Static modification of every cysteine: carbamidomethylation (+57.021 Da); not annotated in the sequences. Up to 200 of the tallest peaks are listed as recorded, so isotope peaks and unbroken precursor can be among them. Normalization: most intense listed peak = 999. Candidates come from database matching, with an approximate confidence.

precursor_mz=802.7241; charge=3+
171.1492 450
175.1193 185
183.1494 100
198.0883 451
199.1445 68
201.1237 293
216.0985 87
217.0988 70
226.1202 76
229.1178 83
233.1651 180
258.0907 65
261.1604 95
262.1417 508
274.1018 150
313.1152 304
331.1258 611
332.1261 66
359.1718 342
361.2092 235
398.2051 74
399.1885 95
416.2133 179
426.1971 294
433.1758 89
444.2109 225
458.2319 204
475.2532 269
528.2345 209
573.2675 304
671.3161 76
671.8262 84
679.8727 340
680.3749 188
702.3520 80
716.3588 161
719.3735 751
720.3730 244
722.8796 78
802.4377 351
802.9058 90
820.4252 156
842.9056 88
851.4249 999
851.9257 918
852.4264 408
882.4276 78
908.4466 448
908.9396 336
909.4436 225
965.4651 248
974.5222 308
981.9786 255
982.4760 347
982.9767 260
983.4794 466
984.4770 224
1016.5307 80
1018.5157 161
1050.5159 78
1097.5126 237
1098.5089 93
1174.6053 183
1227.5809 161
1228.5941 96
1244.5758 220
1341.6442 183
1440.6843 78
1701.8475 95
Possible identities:
  GSADLFNPCGGRPASVTPFNVDK	99%
Error: +2.9 ppm
Matched intensity: 66%
Backbone bonds with an ion: 12 of 22
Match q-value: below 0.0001
Precursor neutral mass: 2405.150 Da
Order not shown by the fragments: G1-A3, P8-C9, G10-R12, P13-V16, P18-F19, D22-K23
Labelled peaks: y2 = 262.1417, y3 = 361.2092, y4 = 475.2532, y6 = 719.3735, y7 = 820.4252, y11 = 1174.6053, y14++ = 722.8796, y16 = 1701.8475, y16++ = 851.4249, y17++ = 908.4466, y18++ = 981.9786, b3 = 216.0985, b4 = 331.1258, b5 = 444.2109, y6-NH3 = 702.3520, y16-NH3++ = 842.9056, b3-H2O = 198.0883, b4-H2O = 313.1152, b5-H2O = 426.1971, b6-H2O = 573.2675, a5 = 416.2133, internal-VT = 201.1237, internal-DL = 229.1178, internal-LF-CO = 233.1651, internal-PC = 258.0907, internal-LF = 261.1604, internal-SAD = 274.1018, internal-FNP = 359.1718, internal-PCGGR = 528.2345, b4 isotope = 332.1261, y6 isotope = 720.3730, y16++ isotope = 851.9257, y16++ 2nd isotope = 852.4264, y18++ isotope = 982.4760, y18++ 2nd isotope = 982.9767, y18++ 3rd isotope = 983.4794

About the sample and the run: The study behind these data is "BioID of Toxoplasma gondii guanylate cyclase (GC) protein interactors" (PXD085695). Organism(s): Toxoplasma gondii RH. Sample conditions: strain: RH; material: tachyzoites (purified from human foreskin fibroblasts); treatment: biotin 160 µM; time: 18 h; medium: D10 medium on human foreskin fibroblasts; extract: streptavidin pull-down of biotinylated proteins, on-bead trypsin digest. Protease: trypsin. The instrument was Q Exactive.